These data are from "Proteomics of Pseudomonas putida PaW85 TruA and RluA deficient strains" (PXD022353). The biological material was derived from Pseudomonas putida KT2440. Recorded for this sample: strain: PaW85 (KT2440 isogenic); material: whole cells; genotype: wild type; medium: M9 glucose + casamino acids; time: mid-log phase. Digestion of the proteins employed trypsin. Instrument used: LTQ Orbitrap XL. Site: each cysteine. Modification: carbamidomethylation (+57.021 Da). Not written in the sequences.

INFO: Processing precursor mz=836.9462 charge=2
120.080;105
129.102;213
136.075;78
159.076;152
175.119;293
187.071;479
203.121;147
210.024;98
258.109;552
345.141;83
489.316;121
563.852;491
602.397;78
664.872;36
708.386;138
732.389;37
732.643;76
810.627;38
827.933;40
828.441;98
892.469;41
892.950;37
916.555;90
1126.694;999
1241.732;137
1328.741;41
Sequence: DAASSDPLNTVLSVKR (firm, 99%)
Calculated mass: 1671.8792 Da; Cleavages seen: 9 of 15; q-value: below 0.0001; Neutral mass: 1671.878 Da; Order not fixed by the main ion series: D1-A2, P7-L8, N9-V11, S13-K15
Peak assignments: 159.076 = a2, 175.119 = y1, 187.071 = b2, 258.109 = b3, 345.141 = b4, 489.316 = y4, 563.852 = y10²⁺, 602.397 = y5, 664.872 = y12²⁺, 708.386 = y13²⁺, 827.933 = p-H2O²⁺, 828.441 = p-NH3²⁺, 916.555 = y8, 1126.694 = y10, 1241.732 = y11, 1328.741 = y12